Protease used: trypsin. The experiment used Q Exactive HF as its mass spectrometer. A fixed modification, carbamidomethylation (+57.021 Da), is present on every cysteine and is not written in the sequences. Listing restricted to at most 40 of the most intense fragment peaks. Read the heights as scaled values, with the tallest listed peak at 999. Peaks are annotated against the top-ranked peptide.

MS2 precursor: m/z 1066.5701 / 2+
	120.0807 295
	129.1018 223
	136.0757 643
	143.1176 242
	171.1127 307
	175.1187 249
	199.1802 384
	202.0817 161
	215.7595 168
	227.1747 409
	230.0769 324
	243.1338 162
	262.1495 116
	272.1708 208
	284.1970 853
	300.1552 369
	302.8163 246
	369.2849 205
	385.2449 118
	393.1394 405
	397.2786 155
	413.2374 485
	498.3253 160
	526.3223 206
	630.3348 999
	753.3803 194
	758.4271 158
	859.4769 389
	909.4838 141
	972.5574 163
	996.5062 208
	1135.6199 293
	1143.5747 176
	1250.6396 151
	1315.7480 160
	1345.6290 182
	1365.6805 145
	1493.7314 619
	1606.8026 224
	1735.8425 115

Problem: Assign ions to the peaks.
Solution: {"imm(F)": 120.0807, "imm(Y)": 136.0757, "int(LG-28)": 143.1176, "int(LG)": 171.1127, "y1": 175.1187, "a2": 199.1802, "b2": 227.1747, "int(LE)": 243.1338, "y2": 272.1708, "b3": 284.1970, "int(GLE)": 300.1552, "a4": 369.2849, "b4": 397.2786, "int(LGLE)": 413.2374, "a5": 498.3253, "b5": 526.3223, "y5": 630.3348, "y6": 758.4271, "y7": 859.4769, "y8": 972.5574, "y9": 1135.6199, "y10": 1250.6396, "y11": 1365.6805, "y13": 1493.7314, "y14": 1606.8026, "y15": 1735.8425}

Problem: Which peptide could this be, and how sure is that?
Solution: ILGLEIGADDYITKPFNPR
Probability correct: 0.99

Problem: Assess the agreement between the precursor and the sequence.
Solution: Referenced to the computed m/z of 1066.5730, the error is -2.7 ppm.

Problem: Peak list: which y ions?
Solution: y1, y2, y5, y6, y7, y8, y9, y10, y11, y13, y14 and y15.

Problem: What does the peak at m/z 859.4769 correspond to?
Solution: The peak at m/z 859.4769 is y7: the last 7 residues (TKPFNPR), charge 1+.

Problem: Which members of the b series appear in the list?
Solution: b2, b3, b4 and b5.